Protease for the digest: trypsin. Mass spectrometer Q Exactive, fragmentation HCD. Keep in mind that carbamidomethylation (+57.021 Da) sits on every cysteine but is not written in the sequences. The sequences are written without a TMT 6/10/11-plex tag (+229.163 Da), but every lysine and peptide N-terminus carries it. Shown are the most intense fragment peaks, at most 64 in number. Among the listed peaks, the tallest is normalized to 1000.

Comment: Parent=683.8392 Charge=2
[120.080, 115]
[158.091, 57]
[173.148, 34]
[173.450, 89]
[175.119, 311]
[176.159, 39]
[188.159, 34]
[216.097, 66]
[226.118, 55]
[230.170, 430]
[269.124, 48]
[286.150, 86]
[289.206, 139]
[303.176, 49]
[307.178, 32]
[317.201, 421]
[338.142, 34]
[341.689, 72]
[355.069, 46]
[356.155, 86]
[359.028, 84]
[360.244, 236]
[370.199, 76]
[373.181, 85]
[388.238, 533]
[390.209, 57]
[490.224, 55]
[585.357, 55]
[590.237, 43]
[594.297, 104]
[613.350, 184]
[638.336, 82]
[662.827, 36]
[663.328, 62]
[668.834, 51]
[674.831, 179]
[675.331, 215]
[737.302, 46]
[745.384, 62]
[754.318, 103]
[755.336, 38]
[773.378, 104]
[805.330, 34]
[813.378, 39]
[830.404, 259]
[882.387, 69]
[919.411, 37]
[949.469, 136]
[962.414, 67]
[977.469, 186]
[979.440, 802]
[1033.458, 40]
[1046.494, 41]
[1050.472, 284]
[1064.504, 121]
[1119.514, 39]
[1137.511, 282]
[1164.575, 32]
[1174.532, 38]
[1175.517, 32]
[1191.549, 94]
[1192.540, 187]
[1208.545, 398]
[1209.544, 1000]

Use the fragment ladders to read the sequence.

Neutral precursor mass: 1365.664 Da, from m/z 683.8392 at charge 2+.

y series, C-terminal residue first, counted from water plus a proton (19.018):
y1 175.119: +156.101 = R
y2 303.176: +128.057 = Q
y3 390.209: +87.033 = S
y5 594.297: +204.088 = a gap consistent with F + G
y7 882.387: +288.090 = a gap consistent with C(+57.02) + Q
y8 979.440: +97.053 = P
y9 1050.472: +71.032 = A
Interval from the last y ion to the full peptide (MH+): 316.20 = S with the terminal +229.16

b fragments, read from the N-terminus, starting with one proton (1.007):
b1 317.201: +316.194 = S with the terminal +229.16
b2 388.238: +71.037 = A
b4 613.350: +225.112 = a gap consistent with P + Q
b5 773.378: +160.028 = C(+57.02)
b6 830.404: +57.026 = G
b7 977.469: +147.065 = F
b8 1064.504: +87.035 = S
From: last b ion; to: whole peptide (MH+ - H2O); difference: 284.16 = a gap consistent with Q + R

Between the cleavages of b 613.350 and y 882.387, by the precursor mass: 128.06 = Q

The match is the peptide SAPQCGFSQR. Its calculated mass is 1365.666 Da.

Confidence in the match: firm
Peaks accounted for:
m/z 175.119: y1
m/z 303.176: y2
m/z 390.209: y3
m/z 594.297: y5
m/z 882.387: y7
m/z 979.440: y8
m/z 490.224: y8++
m/z 1050.472: y9
m/z 317.201: b1
m/z 388.238: b2
m/z 613.350: b4
m/z 773.378: b5
m/z 830.404: b6
m/z 977.469: b7
m/z 1064.504: b8
m/z 158.091: y1-NH3
m/z 286.150: y2-NH3
m/z 373.181: y3-NH3
m/z 737.302: y6-NH3
m/z 962.414: y8-NH3
m/z 1033.458: y9-NH3
m/z 813.378: b6-NH3
m/z 1046.494: b8-H2O
m/z 289.206: a1
m/z 360.244: a2
m/z 585.357: a4
m/z 745.384: a5
m/z 949.469: a7
m/z 674.831: p-H2O++
m/z 675.331: p-NH3++
m/z 216.097: internal SQ
m/z 226.118: internal PQ
m/z 590.237: internal PQCGF
m/z 120.080: imm(F)
m/z 230.170: intact tag